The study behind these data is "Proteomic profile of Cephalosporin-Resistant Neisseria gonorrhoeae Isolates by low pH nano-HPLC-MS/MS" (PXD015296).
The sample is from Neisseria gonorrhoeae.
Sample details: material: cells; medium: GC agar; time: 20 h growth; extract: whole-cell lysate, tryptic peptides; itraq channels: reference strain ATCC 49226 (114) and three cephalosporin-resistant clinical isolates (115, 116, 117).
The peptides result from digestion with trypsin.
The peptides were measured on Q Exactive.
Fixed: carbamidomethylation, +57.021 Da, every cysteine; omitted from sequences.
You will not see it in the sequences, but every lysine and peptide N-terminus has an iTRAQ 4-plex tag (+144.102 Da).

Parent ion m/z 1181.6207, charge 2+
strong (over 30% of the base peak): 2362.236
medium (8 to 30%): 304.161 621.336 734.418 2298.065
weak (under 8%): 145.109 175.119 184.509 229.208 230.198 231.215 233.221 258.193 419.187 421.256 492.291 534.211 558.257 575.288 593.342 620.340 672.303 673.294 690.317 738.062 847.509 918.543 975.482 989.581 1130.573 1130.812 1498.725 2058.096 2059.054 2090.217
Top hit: IYAELLAAGADVLLDDRDER (confidence 0.99)
Mods: only the fixed ones
Elemental formula: C100[13C]3H168N27[15N]O35
Monoisotopic mass: 2361.2298 Da
Precursor error: -1.2 ppm
Intensity explained: 81%
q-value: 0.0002
Taxon: Neisseria gonorrhoeae
Interpreted peaks:
2362.236 → p
621.336 → b4
734.418 → b5
304.161 → y2
492.291 → b3
847.509 → b6
145.109 → whole tag
258.193 → b1
918.543 → b7
1130.573 → y9
690.317 → y5
421.256 → b2
575.288 → y4
175.119 → y1
419.187 → y3
1498.725 → y14-NH3
673.294 → y5-NH3
989.581 → b8
593.342 → a4
672.303 → y5-H2O
558.257 → y4-NH3
230.198 → a1